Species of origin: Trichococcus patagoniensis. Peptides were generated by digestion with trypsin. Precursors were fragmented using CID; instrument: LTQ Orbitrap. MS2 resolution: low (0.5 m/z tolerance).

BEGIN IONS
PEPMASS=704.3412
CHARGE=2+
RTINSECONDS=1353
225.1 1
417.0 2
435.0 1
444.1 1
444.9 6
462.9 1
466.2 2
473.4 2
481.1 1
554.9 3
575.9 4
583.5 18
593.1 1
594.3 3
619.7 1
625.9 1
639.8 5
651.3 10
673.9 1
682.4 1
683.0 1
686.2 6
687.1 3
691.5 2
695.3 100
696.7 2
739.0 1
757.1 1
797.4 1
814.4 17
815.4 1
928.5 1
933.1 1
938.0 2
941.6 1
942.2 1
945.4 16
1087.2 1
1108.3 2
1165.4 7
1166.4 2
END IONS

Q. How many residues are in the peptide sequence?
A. It has 11 residues.

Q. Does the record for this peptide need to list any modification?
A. No, nothing to report.

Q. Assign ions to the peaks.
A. 695.3 = prec-H2O++ | 583.5 = y9++ | 814.4 = y6 or b7 | 945.4 = y7 | 651.3 = y5 | 1165.4 = y9 | 639.8 = y10++ | 554.9 = y8++ | 473.4 = y7++ | 1166.4 = y9 M+1

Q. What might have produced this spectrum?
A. EIGYMYGQYKR - secure, 99%

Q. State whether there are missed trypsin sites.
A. Yes; the enzyme missed 1, after K10.